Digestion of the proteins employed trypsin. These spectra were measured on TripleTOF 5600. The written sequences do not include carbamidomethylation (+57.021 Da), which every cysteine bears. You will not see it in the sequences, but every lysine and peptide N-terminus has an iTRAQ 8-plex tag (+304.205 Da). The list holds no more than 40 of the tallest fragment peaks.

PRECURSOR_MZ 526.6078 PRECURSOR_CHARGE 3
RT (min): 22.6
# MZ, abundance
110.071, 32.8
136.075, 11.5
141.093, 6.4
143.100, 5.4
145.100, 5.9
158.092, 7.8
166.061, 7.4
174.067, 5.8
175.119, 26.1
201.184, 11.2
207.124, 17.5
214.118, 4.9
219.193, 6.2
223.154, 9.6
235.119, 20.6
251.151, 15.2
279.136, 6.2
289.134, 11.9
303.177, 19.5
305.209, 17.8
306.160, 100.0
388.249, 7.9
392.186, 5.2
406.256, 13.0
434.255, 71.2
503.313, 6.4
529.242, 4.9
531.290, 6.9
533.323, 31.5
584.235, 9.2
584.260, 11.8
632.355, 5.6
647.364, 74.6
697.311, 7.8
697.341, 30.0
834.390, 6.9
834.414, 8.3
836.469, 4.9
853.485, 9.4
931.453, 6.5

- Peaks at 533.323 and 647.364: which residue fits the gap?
  The difference is 114.041, which corresponds to asparagine (N), residue mass 114.043.

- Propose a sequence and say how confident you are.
  EVNPHLYDMR
Assignment confidence: 0.99
Runners-up: none

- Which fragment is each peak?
  immonium H (110.071); immonium Y (136.075); y1-NH3 (158.092); y1 (175.119); int(PH-CO) (207.124); int(VN) (214.118); int(HL-CO) (223.154); int(PH) (235.119); int(HL) (251.151); y2-NH3 (289.134); y2 (306.160); a1 (406.256); b1 (434.255); int(HLYD) (529.242); b2 (533.323); y4 (584.260); b3 (647.364); y5 (697.341); y6 (834.390); y7 (931.453)